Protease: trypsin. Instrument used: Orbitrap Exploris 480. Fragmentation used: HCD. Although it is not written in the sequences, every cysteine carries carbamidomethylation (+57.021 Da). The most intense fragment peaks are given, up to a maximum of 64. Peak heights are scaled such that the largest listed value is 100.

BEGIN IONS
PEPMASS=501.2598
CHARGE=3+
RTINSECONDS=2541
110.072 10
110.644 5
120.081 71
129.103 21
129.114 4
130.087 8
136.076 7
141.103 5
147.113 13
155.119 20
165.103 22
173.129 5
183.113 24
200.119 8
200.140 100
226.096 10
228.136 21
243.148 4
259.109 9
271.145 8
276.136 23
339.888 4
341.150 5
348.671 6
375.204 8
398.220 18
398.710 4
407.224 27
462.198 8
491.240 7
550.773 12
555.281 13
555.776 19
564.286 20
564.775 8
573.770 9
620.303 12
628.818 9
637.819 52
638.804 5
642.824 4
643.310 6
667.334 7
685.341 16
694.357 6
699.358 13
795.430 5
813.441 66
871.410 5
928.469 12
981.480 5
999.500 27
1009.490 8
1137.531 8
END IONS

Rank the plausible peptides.
1. NLFQADPERFHK: 99%

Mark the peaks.
147.113 = y_1 +K | 813.441 = y_6 | 407.224 = y_6^2+ | 928.469 = y_7 +D | 999.500 = y_8 +A | 564.286 = y_9^2+ +Q | 637.819 = y_10^2+ +F | 694.357 = y_11^2+ +L | 228.136 = b_2 +NL | 375.204 = b_3 +F | 129.103 = y_1-H2O | 130.087 = y_1-NH3 | 699.358 = y_5-NH3 | 795.430 = y_6-H2O | 398.220 = y_6-H2O^2+ | 398.710 = y_6-NH3^2+ | 555.281 = y_9-H2O^2+ | 555.776 = y_9-NH3^2+ | 628.818 = y_10-H2O^2+ | 200.140 = a_2 | 276.136 = int. FQ | 462.198 = int. FQAD | 667.334 = int. PERFH | 110.072 = imm(H) | 120.081 = imm(F) | 129.114 = imm(R)

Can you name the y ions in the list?
y1, y6, y7, y8, y9, y10 and y11.